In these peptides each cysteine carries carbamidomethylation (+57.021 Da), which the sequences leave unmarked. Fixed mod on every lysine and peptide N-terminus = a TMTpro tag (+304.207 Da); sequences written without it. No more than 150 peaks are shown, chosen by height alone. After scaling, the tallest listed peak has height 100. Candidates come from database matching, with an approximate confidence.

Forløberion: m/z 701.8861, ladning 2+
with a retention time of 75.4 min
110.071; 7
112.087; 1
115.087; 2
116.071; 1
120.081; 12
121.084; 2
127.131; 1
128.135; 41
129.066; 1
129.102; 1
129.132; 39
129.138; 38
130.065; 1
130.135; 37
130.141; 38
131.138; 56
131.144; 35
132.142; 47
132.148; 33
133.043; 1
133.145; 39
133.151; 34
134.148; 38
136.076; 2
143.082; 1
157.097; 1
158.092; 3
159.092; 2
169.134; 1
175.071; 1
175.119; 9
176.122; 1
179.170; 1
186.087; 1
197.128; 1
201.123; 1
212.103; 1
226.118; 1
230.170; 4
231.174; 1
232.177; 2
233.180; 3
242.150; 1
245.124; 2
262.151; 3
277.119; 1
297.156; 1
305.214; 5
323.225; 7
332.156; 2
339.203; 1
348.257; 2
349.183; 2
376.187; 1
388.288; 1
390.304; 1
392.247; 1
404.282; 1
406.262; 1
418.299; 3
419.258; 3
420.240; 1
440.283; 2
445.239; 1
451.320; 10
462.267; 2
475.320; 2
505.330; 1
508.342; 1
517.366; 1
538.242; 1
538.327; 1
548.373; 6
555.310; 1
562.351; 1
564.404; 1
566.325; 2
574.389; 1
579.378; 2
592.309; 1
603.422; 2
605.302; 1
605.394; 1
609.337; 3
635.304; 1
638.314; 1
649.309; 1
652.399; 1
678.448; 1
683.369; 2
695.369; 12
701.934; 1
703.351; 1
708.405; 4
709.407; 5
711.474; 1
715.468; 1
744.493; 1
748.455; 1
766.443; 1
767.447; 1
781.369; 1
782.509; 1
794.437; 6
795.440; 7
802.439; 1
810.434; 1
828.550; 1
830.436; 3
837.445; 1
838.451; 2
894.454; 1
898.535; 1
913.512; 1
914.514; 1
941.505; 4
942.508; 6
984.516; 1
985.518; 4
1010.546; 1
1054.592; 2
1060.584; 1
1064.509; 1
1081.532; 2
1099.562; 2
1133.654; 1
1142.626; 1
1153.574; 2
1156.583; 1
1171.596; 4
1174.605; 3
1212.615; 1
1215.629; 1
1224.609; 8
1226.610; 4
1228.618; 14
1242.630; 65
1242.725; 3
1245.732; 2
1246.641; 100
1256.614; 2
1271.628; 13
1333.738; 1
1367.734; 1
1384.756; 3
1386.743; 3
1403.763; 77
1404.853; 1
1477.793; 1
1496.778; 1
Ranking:
- NFEVFLSSR, 90%
Modified residues: only the fixed ones
Chemical formula: C58[13C]7H100N14[15N]2O18
Precursor mass error: -0.0 ppm
Share of listed intensity explained: 55%
Protein: Kinase D-interacting substrate of 220 kDa (Kidins220, Q9EQG6)
Location: 1027-1035
Neutral mass: 1401.758 Da
Annotation: y1 (175.12) | y2 (262.15) | y3 (349.18) | y4 (462.27) | y5 (609.34) | y6 (708.41) | y7 (837.45) | y8 (984.52) | b1 (419.26) | b2 (566.33) | b3 (695.37) | b4 (794.44) | b5 (941.51) | b6 (1054.59) | y1-NH3 (158.09) | y2-NH3 (245.12) | y3-NH3 (332.16) | y4-NH3 (445.24) | y5-NH3 (592.31) | a2 (538.33) | a4 (766.44) | a5 (913.51) | R-NH3 immonium (112.09) | F immonium (120.08) | whole tag (305.21) | tag reporter (127.13) | tag reporter (128.14) | tag reporter (129.13) | tag reporter (129.14) | tag reporter (130.14) | tag reporter (130.14) | tag reporter (131.14) | tag reporter (131.14) | tag reporter (132.14) | tag reporter (132.15) | tag reporter (133.15) | tag reporter (133.15) | tag reporter (134.15) | F immonium iso1 (121.08) | y1 iso1 (176.12)

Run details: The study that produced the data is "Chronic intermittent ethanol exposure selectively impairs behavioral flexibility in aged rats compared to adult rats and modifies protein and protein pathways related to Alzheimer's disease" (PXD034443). This one is from Rattus norvegicus. Experimental condition: material: hippocampus; time: aged (70 weeks old at start); tmt mix: ethanol gavage and water gavage rats; fraction: 11. Digested with trypsin. Data acquired on Q Exactive HF.